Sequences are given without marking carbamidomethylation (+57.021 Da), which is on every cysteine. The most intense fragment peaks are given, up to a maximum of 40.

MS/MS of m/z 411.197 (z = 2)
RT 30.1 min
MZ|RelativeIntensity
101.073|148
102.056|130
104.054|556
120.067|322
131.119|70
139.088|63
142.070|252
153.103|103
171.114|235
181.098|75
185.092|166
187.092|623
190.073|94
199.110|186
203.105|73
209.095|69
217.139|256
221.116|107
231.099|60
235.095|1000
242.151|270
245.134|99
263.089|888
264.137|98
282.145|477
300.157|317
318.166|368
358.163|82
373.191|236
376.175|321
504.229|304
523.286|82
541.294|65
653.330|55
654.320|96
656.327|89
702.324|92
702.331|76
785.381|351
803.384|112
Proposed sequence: MMLQPTT
Match probability: 98%
Formula: C34H60N8O11S2; Matched intensity: 67%; Bonds covered: 5 of 6; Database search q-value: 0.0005; From protein: Angiopoietin-related protein 3 (Angptl3, Q9R182); Measured neutral mass: 820.379 Da; Order not shown by the fragments: none
Peak identities: {"y1": 120.067, "y2": 221.116, "y3": 318.166, "b2": 263.089, "b3": 376.175, "b4": 504.229, "b6": 702.331, "y1-H2O": 102.056, "y2-H2O": 203.105, "y3-H2O": 300.157, "y5-H2O": 541.294, "b3-H2O": 358.163, "a2": 235.095, "internal PT-CO": 171.114, "internal PT-H2O": 181.098, "internal PT": 199.110, "internal ML-CO": 217.139, "internal LQ": 242.151, "internal ML": 245.134, "internal MLQ": 373.191, "immonium Q": 101.073, "immonium M": 104.054}

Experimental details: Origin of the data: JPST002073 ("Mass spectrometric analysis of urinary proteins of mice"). The sample was taken from Mus musculus. The sample: material: urine. Proteolysis was carried out with trypsin. Measurements were performed with TripleTOF 5600 as the instrument.